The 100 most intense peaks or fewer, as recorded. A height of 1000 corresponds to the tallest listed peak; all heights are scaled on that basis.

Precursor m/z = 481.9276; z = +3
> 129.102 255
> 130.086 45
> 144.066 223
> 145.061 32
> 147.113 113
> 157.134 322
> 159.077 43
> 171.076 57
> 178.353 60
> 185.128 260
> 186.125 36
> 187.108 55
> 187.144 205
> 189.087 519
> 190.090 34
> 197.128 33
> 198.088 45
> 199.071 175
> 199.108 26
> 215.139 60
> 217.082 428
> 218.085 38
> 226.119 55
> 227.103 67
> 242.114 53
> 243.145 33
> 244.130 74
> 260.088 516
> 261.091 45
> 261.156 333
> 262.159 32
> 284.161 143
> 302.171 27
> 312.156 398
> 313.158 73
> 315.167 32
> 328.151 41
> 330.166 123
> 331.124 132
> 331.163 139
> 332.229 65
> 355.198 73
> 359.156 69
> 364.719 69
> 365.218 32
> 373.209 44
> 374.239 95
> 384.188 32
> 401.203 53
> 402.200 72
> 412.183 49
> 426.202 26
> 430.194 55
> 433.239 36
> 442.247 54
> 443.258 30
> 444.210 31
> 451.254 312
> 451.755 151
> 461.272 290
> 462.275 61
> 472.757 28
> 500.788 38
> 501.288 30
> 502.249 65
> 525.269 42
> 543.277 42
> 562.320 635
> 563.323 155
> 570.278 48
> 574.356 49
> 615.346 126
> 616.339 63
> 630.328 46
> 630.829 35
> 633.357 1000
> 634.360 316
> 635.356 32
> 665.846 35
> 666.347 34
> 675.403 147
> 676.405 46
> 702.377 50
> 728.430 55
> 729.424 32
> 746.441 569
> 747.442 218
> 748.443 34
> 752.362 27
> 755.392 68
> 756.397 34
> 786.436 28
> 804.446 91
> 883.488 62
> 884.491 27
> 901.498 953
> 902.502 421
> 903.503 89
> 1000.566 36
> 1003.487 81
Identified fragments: 129.102 (y1-H2O) | 130.086 (y1-NH3) | 147.113 (y1) | 157.134 (a2) | 185.128 (b2) | 260.088 (internal-SGD) | 261.091 (internal-SGD M+1) | 312.156 (internal-DVP) | 313.158 (internal-DVP M+1) | 315.167 (internal-EGK) | 328.151 (internal-PET) | 331.124 (internal-ASGD) | 332.229 (y3) | 359.156 (internal-SGDV) | 401.203 (internal-TIEG) | 426.202 (b5-H2O) | 442.247 (y8-H2O²⁺) | 443.258 (y4-H2O) | 444.210 (b5) | 451.254 (y8²⁺) | 451.755 (y8²⁺ M+1) | 461.272 (y4) | 462.275 (y4 M+1) | 500.788 (y9²⁺) | 501.288 (y9²⁺ M+1) | 525.269 (b6-H2O) | 543.277 (b6) | 570.278 (internal-PETIE) | 574.356 (y5) | 630.328 (y12²⁺) | 630.829 (y12²⁺ M+1) | 665.846 (y13²⁺) | 666.347 (y13²⁺ M+1) | 675.403 (y6) | 676.405 (y6 M+1) | 786.436 (y7-H2O) | 804.446 (y7) | 883.488 (y8-H2O) | 884.491 (y8-H2O M+1) | 901.498 (y8) | 902.502 (y8 M+1) | 903.503 (y8 M+2) | 1000.566 (y9)
Best match: IASGDVPETIEGKK
Certainty: 0.99
Modifications: none | Formula: C62H106N16O23 | Calculated mass: 1442.7617 Da | Precursor error: -0.5 ppm | Explained intensity: 44% | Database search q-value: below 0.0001 | Protein: Chaperone protein ClpC1, chloroplastic (CLPC1, Q9FI56) | Protein's organism: Arabidopsis thaliana

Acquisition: The sample analysed here came from Arabidopsis thaliana. Label-free proteomics of Arabidopsis seedlings overexpressing AtYchF1 or AtRPS7 in their respective knockdown mutant backgrounds. Lines expressing interaction-deficient mutant forms are included to assess the functional significance of the YchF1–RPS7 interaction, with Columbia wild type as a control. The digestion used trypsin. Instrument used: Orbitrap Fusion Lumos. Fragmentation used: HCD.